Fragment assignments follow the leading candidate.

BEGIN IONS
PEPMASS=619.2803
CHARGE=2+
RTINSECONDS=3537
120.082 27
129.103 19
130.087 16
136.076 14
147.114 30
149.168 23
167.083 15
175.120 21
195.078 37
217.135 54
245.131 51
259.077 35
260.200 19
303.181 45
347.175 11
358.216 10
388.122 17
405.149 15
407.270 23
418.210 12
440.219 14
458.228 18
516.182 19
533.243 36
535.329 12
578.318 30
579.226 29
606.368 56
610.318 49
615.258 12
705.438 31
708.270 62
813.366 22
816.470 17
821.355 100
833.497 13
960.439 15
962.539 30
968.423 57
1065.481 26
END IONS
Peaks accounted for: [(175.12, "y1"), (303.18, "y3"), (418.21, "y4"), (579.23, "y5"), (708.27, "y6"), (821.36, "y7"), (968.42, "y8"), (1065.48, "y9"), (533.24, "y9 2+"), (358.22, "PFI internal"), (120.08, "imm. F")]
Candidate: ATPFIEC[Carboxymethyl]S[Formyl]GAR (90%)
Mods: carboxymethylation on C7 and formylation on S8; Chemical formula: C52H80N14O19S; Precursor mass error: +1.3 ppm; Matched intensity: 37%; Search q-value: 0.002; Order taken from the database: A1-T2, G9-A10

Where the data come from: Species sampled: Sus scrofa. The sample: material: small intestinal submucosa; treatment: decellularized (commercial). Proteins were cut into peptides with trypsin. The spectra were recorded on Orbitrap Fusion.